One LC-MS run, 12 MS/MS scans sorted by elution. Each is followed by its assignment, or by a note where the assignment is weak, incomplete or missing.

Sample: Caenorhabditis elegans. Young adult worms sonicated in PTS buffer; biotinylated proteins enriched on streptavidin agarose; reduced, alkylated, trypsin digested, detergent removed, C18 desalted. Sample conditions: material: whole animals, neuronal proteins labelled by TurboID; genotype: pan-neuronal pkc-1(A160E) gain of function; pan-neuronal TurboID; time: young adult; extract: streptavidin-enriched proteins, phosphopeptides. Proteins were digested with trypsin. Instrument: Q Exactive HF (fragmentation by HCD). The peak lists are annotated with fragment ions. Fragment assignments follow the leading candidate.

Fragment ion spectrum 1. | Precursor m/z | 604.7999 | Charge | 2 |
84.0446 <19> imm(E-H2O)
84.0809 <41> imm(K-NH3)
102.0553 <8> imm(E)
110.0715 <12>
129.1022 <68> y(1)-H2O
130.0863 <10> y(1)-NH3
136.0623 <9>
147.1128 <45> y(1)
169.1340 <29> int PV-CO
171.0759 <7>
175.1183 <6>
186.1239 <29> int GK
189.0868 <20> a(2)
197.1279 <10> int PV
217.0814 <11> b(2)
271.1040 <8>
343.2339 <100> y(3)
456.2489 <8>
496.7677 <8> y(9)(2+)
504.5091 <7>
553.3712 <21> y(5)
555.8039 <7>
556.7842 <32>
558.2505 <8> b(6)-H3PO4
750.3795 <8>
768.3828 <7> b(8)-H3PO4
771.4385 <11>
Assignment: SEGKSS[+79.9663]PIPVK
Confidence in the match: 60%
Could also be: SEGKS[+79.9663]SPIPVK (confidence 25%)
The peaks do not settle the modification site.
Source protein: Protein unc-33 (unc-33, Q01630)

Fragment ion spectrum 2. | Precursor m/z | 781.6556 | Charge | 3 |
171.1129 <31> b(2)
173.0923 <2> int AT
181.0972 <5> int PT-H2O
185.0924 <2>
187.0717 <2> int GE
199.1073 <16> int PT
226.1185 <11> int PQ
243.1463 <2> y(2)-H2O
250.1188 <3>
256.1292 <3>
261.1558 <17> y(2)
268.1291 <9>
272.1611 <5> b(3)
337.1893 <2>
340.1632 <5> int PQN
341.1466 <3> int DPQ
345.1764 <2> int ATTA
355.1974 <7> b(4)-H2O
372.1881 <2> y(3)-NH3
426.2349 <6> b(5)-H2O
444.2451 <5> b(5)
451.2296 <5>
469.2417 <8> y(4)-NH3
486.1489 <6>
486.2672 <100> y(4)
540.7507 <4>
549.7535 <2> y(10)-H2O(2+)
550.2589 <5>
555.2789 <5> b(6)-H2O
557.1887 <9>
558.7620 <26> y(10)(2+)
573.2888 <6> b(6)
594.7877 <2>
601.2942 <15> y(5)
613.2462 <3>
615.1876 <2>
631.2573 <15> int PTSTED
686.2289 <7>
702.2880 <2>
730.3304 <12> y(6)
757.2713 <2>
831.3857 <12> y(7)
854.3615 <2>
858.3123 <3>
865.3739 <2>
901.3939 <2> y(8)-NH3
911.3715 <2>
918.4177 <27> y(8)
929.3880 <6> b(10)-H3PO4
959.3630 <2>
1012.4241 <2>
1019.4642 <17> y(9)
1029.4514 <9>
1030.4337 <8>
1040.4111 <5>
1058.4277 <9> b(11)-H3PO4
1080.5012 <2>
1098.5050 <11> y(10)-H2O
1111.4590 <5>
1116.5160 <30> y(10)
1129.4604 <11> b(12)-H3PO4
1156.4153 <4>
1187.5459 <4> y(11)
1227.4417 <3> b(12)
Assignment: VATTAEDS[+79.9663]DGEAPTSTEDPQNK
Confidence in the match: 98%
Modifications: phosphorylation on S8 | Chemical formula: C90H144N25O46P | Precursor error: +0.6 ppm | Source protein: Small-subunit processome (CELE_F27C1.6, P91280)

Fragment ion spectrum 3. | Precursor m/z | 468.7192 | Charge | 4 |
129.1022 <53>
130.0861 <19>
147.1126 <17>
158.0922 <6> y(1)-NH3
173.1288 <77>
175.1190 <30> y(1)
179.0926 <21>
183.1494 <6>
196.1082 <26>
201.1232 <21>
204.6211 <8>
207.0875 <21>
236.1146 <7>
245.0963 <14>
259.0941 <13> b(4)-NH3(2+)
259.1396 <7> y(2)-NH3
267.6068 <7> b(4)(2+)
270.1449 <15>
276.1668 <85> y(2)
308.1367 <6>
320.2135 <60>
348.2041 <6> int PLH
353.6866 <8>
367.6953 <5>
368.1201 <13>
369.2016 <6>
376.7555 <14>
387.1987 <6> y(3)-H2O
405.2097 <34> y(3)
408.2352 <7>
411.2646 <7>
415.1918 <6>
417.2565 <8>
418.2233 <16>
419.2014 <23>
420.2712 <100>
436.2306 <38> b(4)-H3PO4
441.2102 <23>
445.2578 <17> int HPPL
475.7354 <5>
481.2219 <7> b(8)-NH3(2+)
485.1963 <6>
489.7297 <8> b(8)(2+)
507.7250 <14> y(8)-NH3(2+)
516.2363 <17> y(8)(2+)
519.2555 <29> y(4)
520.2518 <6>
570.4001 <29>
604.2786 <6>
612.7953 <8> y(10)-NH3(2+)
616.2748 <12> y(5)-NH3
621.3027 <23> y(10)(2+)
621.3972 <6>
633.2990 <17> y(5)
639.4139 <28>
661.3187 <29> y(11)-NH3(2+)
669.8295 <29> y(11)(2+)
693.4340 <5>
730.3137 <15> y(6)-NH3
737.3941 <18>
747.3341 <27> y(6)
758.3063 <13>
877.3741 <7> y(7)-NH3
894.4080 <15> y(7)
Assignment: KTS[+79.9663]HPPLHFNNNETR
Confidence in the match: 65%
Could also be: KT[+79.9663]SHPPLHFNNNETR (confidence 35%)
The peaks do not settle the modification site.
Source protein: Probable 3',5'-cyclic phosphodiesterase pde-2 (pde-2, P30645)

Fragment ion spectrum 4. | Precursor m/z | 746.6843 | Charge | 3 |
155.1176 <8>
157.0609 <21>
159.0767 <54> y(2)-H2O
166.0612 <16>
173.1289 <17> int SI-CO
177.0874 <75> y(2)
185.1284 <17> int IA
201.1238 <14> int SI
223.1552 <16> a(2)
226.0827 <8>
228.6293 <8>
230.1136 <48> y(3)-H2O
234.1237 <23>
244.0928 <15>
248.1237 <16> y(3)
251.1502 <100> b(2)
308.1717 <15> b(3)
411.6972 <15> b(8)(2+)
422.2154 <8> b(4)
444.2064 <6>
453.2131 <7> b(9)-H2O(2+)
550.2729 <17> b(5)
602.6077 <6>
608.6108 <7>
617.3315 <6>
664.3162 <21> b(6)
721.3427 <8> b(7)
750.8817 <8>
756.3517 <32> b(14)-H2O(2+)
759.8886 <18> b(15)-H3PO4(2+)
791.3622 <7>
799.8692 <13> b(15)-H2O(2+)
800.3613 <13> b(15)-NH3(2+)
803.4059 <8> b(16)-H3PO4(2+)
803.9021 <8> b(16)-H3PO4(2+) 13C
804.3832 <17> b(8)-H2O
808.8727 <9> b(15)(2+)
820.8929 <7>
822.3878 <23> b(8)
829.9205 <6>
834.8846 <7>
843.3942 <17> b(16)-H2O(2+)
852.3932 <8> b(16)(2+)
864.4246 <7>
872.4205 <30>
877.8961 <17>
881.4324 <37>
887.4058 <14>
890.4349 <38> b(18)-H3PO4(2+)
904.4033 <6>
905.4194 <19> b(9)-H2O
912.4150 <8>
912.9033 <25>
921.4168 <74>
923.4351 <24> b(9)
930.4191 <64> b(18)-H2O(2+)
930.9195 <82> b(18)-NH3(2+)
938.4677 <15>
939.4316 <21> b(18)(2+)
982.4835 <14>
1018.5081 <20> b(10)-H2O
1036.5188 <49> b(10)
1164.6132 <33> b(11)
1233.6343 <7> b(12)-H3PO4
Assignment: LHGNQNGTTLKS[+79.9663]PTSSSSIAAS
Confidence in the match: 75%
Could also be: LHGNQNGTTLKSPT[+79.9663]SSSSIAAS (confidence 15%); LHGNQNGTTLKSPTS[+79.9663]SSSIAAS (confidence 10%)
The peaks do not settle the modification site.
Source protein: Kinesin-like protein unc-104 (unc-104, P23678)

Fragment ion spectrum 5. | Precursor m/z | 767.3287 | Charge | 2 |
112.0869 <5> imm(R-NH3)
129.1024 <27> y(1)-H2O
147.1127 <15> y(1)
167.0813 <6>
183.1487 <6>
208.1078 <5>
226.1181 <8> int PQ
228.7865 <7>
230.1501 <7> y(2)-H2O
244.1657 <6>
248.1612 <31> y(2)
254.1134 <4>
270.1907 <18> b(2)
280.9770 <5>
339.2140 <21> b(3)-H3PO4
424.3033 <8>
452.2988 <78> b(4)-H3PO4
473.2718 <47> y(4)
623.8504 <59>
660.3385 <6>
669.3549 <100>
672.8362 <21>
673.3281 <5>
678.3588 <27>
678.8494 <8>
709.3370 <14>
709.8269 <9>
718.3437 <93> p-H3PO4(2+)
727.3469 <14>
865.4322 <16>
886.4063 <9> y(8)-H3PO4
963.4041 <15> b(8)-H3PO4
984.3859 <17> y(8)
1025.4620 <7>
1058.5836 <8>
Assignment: RIS[+79.9663]IPSC[+57.0215]S[+79.9663]PQTK
Confidence in the match: 90%
Could also be: RIS[+79.9663]IPS[+79.9663]C[+57.0215]SPQTK (confidence 5%)
The peaks do not settle the modification site.
Modifications: phosphorylation on S3, carbamidomethylation on C7 and phosphorylation on S8 | Chemical formula: C57H102N18O25P2S | Precursor error: -2.0 ppm | Source protein: G-protein coupled receptors family 3 profile domain-containing protein (gpr-158, O45500)

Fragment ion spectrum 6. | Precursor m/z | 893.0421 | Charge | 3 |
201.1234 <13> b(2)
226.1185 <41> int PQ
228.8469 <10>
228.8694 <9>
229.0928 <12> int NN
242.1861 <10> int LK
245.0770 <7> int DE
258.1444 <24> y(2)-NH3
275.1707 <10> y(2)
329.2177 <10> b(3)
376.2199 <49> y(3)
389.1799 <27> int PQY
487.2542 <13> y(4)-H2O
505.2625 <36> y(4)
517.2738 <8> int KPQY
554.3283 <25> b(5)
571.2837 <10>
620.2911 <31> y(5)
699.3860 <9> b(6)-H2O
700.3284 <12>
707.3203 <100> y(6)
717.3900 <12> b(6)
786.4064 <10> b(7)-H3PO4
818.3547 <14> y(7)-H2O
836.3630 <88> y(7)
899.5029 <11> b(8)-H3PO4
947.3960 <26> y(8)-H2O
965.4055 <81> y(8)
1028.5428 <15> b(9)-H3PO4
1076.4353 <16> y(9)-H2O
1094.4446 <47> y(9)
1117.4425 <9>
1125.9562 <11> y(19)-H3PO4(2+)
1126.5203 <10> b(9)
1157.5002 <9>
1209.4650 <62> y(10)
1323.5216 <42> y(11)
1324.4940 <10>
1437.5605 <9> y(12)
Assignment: SLKPQYS[+79.9663]LENNNDEEESDETQK
Confidence in the match: 99%
Modifications: phosphorylation on S7 | Chemical formula: C106H166N29O50P | Precursor error: -1.2 ppm | Source protein: C2 domain-containing protein (mctp-1, E9P851)

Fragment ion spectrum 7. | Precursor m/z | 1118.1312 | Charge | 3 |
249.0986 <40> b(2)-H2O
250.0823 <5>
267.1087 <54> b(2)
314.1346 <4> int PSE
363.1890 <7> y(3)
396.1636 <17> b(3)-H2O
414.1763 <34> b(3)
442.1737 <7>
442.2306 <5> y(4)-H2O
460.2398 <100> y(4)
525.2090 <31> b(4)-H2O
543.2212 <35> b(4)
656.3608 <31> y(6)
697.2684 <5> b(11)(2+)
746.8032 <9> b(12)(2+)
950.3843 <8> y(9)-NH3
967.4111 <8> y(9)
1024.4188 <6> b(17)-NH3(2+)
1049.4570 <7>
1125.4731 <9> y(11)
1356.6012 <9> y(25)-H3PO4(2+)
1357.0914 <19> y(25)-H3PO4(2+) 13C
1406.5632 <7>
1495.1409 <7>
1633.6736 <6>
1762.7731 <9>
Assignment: EHFEPEDDQEHVVESQEYSASGS[+79.9663]PVPSEK
Confidence in the match: 70%
Could also be: EHFEPEDDQEHVVESQEYSAS[+79.9663]GSPVPSEK (confidence 15%)
The peaks do not settle the modification site.
Source protein: AO13 ankyrin (unc-44, Q17343)

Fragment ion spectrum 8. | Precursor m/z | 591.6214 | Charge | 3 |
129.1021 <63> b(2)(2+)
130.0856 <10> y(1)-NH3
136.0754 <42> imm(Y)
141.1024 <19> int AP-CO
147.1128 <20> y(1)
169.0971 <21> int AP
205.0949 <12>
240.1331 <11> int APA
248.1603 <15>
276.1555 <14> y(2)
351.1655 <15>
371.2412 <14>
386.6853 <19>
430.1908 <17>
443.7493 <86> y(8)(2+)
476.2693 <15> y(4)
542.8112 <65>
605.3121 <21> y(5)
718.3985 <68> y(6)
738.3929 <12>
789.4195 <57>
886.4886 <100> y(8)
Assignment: KKS[+79.9663]YDNAPALESLEK
Confidence in the match: 60%
Could also be: KKSY[+79.9663]DNAPALESLEK (confidence 40%)
The peaks do not settle the modification site.
Source protein: Probable 3',5'-cyclic phosphodiesterase pde-1 (pde-1, O18696)

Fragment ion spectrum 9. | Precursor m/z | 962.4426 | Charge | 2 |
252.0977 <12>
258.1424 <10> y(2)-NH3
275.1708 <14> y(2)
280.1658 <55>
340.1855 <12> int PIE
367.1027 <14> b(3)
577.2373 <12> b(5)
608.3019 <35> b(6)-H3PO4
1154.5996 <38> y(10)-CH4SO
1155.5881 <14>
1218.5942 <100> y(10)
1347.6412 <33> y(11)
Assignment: AQS[+79.9663]PIEPM[+15.9949]ESQELIQK
Confidence in the match: 90%
Modifications: phosphorylation on S3 and oxidation on M8 | Chemical formula: C78H131N20O32PS | Precursor error: +0.5 ppm | Source protein: Kettin homolog (ketn-1, V6CLP5)

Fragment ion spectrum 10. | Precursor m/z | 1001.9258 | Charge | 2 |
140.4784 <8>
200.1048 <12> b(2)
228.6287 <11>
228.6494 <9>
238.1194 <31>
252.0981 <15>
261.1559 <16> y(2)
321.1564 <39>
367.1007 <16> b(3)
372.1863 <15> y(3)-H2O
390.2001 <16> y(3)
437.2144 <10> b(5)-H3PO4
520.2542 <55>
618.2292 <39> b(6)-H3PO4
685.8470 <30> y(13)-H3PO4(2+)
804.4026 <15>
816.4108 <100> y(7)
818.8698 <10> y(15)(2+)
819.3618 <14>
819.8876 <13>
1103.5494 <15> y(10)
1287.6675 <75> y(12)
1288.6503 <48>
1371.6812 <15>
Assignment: AQS[+79.9663]PAT[+79.9663]PSSSLPTDIENK
Confidence in the match: 90%
Modifications: phosphorylation on S3 and phosphorylation on T6 | Chemical formula: C77H129N21O37P2 | Precursor error: +1.8 ppm | Source protein: Poly(U)-binding-splicing factor rnp-6 (rnp-6, Q9N3S4)

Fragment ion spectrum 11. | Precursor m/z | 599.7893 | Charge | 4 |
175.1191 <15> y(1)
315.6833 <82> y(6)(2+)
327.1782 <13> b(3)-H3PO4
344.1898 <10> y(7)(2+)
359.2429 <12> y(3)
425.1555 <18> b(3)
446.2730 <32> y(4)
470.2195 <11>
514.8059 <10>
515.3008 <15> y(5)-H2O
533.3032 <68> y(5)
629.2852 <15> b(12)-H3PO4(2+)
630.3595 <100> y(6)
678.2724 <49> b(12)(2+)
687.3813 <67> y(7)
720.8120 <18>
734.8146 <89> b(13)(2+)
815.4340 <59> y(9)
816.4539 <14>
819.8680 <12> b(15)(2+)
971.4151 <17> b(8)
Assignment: SRT[+79.9663]PTNPHPDDGLLGAGPSSALR
Confidence in the match: 80%
Could also be: S[+79.9663]RTPTNPHPDDGLLGAGPSSALR (confidence 20%)
The peaks do not settle the modification site.
Source protein: CID domain-containing protein (nrd-1, O01864)

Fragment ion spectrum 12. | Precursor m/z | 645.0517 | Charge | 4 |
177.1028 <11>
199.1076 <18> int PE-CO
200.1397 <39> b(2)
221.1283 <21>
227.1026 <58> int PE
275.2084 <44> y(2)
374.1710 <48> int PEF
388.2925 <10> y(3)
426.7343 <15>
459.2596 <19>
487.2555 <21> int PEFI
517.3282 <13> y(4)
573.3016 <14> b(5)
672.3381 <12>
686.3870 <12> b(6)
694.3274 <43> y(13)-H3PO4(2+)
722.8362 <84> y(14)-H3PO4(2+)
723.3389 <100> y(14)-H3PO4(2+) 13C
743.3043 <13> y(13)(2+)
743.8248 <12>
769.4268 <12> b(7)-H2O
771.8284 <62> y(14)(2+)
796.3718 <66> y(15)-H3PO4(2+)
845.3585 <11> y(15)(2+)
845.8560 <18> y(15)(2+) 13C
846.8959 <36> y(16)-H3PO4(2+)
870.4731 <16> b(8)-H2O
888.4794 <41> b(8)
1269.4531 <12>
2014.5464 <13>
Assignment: AKPEFITTFGGGADRDS[+79.9663]DDEIKK
Confidence in the match: 90%
Modifications: phosphorylation on S17 | Chemical formula: C108H170N29O42P | Precursor error: -0.7 ppm | Source protein: Suppressor of white apricot N-terminal domain-containing protein (CELE_F28C1.1, Q19854)